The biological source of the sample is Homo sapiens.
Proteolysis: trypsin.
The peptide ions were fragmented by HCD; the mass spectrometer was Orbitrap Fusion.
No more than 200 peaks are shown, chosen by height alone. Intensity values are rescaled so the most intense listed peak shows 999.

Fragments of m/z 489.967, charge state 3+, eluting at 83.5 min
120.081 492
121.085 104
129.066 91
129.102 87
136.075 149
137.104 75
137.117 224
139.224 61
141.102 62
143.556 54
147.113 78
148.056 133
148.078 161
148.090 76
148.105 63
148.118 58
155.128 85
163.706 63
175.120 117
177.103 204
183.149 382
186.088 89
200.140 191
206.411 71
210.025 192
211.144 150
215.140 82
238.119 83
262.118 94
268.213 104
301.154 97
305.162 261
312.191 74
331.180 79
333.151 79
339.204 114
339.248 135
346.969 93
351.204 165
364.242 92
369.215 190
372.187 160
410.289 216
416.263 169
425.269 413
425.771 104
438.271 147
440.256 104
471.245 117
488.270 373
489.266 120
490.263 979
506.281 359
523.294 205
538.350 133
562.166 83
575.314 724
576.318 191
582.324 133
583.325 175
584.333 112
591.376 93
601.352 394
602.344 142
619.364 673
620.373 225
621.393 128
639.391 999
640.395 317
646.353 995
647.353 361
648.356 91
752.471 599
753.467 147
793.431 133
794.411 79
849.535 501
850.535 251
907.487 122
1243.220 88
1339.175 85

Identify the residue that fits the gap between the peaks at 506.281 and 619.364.
The spacing comes out at 113.083. That corresponds to leucine or isoleucine (L/I), residue mass 113.084.

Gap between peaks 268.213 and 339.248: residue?
The step is 71.035; alanine (A) has residue mass 71.037 and matches it.

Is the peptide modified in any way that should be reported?
Yes, report a heavy SILAC label on K1 and a heavy SILAC label on K14.

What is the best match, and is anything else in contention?
K[+8.0142]NPASLPLTQAALK[+8.0142]
Certainty: 99%
Runners-up: none found

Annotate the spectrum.
y1-H2O (137.117), y1 (155.128), int. LP-CO (183.149), int. LP (211.144), int. LT (215.140), y2 (268.213), int. TQA (301.154), int. PLT (312.191), b3-NH3 (331.180), y3 (339.248), int. PASL (369.215), int. TQAA (372.187), y4 (410.289), y8-H2O^2 (416.263), y8^2 (425.269), y8^2+i (425.771), b5-H2O (488.270), b5 (506.281), y5 (538.350), int. PLTQAA (582.324), a6 (591.376), b6-H2O (601.352), b6-NH3 (602.344), b6 (619.364), y6-H2O (621.393), y6 (639.391), y6+i (640.395), y7 (752.471), y8 (849.535), y8+i (850.535)